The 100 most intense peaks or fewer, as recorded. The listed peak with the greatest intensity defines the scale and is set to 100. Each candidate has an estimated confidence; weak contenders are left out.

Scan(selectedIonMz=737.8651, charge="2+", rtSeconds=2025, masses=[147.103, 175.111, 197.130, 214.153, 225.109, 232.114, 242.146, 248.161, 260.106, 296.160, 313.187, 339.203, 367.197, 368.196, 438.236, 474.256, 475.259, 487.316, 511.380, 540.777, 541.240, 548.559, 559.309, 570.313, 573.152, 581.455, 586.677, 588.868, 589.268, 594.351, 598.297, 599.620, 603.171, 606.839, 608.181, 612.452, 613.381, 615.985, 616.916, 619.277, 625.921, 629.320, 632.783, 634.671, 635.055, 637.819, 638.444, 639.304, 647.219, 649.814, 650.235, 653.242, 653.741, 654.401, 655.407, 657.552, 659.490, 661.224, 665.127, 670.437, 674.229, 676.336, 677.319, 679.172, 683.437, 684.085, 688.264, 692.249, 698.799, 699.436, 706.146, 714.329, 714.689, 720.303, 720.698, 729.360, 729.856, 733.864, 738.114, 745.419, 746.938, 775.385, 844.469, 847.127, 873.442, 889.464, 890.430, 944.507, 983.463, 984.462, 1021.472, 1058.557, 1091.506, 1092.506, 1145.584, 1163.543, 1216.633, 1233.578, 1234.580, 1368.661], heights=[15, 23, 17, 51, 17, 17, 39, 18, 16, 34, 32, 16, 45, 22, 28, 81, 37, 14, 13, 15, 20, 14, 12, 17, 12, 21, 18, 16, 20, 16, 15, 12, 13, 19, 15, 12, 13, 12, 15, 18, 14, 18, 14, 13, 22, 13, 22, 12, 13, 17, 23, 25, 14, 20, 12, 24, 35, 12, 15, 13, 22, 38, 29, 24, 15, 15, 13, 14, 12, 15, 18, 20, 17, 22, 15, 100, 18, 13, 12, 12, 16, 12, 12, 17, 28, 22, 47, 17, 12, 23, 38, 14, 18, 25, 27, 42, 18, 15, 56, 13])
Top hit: QLAAAMNVSDPETK
Match confidence: 90%
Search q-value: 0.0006
From protein: Uncharacterized protein (TGME49_230340, S8GB40)
Protein positions: 498-511
Order not shown by the fragments: Q1-L2, A5-N7, V8-D10, P11-E12, T13-K14
Peak assignments:
  248.161 y2
  474.256 y4
  775.385 y7
  1091.506 y10
  1233.578 y12
  242.146 b2
  313.187 b3
  296.160 b3-NH3
  367.197 b4-NH3
  438.236 b5-NH3
  983.463 b10-H2O
  214.153 a2
  475.259 y4 isotope

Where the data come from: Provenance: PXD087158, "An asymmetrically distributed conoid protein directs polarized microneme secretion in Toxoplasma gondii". Origin (species): Toxoplasma gondii ME49. Conditions of this sample: extract: streptavidin enrichment of biotinylated proteins, in-gel tryptic digest. Digestion: trypsin.